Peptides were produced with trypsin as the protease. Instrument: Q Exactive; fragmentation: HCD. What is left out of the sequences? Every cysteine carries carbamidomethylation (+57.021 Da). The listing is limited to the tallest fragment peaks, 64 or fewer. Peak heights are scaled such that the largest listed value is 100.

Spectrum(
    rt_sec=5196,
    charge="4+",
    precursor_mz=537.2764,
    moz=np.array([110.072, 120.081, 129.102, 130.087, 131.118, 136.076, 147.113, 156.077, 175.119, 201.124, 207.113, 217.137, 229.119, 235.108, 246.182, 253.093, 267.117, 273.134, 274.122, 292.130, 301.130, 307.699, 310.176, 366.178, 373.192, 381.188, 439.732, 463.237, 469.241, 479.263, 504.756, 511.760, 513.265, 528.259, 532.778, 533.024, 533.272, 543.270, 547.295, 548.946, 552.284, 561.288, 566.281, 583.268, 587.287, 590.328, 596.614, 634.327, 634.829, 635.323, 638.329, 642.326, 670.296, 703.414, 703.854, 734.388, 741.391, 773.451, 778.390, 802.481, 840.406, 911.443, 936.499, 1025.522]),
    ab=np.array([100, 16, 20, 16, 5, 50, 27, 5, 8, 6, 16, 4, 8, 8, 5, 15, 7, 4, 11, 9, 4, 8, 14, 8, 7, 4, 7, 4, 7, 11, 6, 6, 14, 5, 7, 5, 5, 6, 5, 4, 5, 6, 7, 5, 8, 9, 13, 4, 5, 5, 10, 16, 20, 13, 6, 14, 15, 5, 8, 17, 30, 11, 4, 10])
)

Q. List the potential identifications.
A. HDIIYVHGSVPGHTNCLVK, almost certain, 99%

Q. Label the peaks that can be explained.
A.
ion	m/z
immonium H	110.07
immonium Y	136.08
y1	147.11
y1-H2O	129.10
y1-NH3	130.09
b5	642.33
b2	253.09
b6	741.39
y6	734.39
y9²⁺	513.27
b16³⁺	596.61
y8-NH3	911.44
int. CL	274.12
b4	479.26
b12²⁺	638.33
y9	1025.52
int. DI	229.12
b3	366.18
y13³⁺	469.24
int. CLV	373.19
b7²⁺	439.73
precursor-H2O⁴⁺	532.78
b10²⁺	561.29
int. DI-CO	201.12
b15³⁺	543.27
y9-NH3²⁺	504.76
b9²⁺	511.76
y2	246.18
b10-H2O²⁺	552.28
y12²⁺	634.83
precursor-NH3⁴⁺+i	533.27
precursor-NH3⁴⁺	533.02
int. VHGS	381.19

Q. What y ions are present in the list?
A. y1, y2, y6, y9, y12 and y13.

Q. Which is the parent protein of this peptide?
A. Large ribosomal subunit protein uL3m (MRPL3, A0A1D5P7B5, Gallus gallus), residues 281 to 299 (shared; other genes: 1).

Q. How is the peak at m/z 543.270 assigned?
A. Ion: b15³⁺. m/z: 543.270. Corresponds to the first 15 residues (HDIIYVHGSVPGHTN), charge 3+.